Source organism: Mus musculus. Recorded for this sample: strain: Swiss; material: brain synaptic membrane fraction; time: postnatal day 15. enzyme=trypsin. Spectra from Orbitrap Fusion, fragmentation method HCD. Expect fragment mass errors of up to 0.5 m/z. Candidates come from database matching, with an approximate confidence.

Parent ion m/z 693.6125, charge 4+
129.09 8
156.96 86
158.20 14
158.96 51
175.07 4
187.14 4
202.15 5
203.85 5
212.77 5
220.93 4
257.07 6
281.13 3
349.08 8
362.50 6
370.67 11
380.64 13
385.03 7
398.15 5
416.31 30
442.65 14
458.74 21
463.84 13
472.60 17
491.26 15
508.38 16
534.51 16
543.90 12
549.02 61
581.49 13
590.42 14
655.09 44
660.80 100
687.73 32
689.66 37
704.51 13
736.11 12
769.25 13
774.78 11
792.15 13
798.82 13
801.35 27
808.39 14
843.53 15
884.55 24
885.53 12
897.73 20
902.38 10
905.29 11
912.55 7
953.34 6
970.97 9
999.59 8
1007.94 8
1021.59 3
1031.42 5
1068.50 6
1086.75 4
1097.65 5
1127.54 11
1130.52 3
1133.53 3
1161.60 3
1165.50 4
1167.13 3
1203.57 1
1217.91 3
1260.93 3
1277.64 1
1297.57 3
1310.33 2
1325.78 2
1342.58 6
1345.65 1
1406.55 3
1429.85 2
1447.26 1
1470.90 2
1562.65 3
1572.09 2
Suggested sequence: EVHRHTALAANTQSQQSIHTTTLAR (high)
Molecular formula: C115H191N41O39 | Precursor error: -0.5 ppm | Share of listed intensity explained: 33% | Bond coverage: 12 of 24 | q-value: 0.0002 | From protein: WD repeat-containing protein 7 (Wdr7, Q920I9) | Taxon: Mus musculus
Peak identities:
  175.07 y1
  281.13 y5^2
  912.55 y8
  999.59 y9
  1127.54 y10
  1342.58 y12
  1470.90 y13
  736.11 y13^2
  491.26 y13^3
  843.53 y15^2
  970.97 y18^2
  380.64 b6^2
  416.31 b7^2
  472.60 b8^2
  508.38 b9^2
  1086.75 b10
  543.90 b10^2
  1429.85 b13
  549.02 b15^3
  156.96 y1-H2O
  1068.50 b10-H2O